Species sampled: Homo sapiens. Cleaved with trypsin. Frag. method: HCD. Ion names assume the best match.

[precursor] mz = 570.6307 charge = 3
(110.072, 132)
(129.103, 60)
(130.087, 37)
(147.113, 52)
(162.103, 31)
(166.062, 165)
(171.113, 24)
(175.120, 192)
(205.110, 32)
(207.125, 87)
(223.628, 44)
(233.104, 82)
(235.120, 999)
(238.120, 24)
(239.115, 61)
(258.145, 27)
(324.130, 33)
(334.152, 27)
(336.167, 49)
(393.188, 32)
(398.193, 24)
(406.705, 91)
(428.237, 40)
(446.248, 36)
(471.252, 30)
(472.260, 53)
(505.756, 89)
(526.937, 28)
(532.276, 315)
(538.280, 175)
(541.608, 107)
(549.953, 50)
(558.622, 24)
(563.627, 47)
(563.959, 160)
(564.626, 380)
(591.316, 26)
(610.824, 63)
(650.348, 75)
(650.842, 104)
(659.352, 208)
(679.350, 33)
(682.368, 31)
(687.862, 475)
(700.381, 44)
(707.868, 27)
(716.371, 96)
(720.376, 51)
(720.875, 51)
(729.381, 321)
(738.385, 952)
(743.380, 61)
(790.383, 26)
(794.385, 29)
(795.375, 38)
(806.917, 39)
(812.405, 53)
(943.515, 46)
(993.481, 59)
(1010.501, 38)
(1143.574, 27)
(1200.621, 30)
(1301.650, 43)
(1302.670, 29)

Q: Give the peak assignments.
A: 175.120 (y1+), 446.248 (y3+), 223.628 (y3++), 812.405 (y7+), 406.705 (y7++), 1010.501 (y9+), 505.756 (y9++), 610.824 (y11++), 659.352 (y12++), 687.862 (y13++), 738.385 (y14++), 806.917 (y15++), 538.280 (y15+++), 235.120 (b2+), 336.167 (b3+), 393.188 (b4+), 700.381 (b7+), 428.237 (y3-H2O+), 794.385 (y7-H2O+), 795.375 (y7-NH3+), 398.193 (y7-NH3++), 993.481 (y9-NH3+), 650.348 (y12-H2O++), 650.842 (y12-NH3++), 679.350 (y13-NH3++), 729.381 (y14-H2O++), 682.368 (b7-H2O+), 207.125 (a2+), 564.626 (parent-H2O+++), 239.115 (int HT), 110.072 (immonium H)

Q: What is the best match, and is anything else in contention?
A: PHTGPPLPTPGPDRDR
Match confidence: secure, 99%